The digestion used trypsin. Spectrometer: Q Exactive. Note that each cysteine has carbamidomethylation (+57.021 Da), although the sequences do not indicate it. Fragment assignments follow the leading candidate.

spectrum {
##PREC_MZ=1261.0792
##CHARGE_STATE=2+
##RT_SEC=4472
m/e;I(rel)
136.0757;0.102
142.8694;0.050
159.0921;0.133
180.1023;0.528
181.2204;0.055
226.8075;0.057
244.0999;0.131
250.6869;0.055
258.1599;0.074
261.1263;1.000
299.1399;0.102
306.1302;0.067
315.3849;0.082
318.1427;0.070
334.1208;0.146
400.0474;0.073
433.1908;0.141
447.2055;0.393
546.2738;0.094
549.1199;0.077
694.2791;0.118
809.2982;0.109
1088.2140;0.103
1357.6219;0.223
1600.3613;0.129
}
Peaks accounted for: [(136.0757, "Y immonium"), (159.0921, "W immonium"), (261.1263, "b2"), (318.1427, "int. YPG"), (334.1208, "int. M(+15.99)W"), (433.1908, "int. M(+15.99)WV"), (447.2055, "b3"), (546.2738, "b4"), (694.2791, "int. PGYNFD"), (1357.6219, "y12")]
Peptide: IM(+15.99)WVYYEYPGYNFDDLAAFK
P(correct): 60%
Precursor neutral mass: 2520.144 Da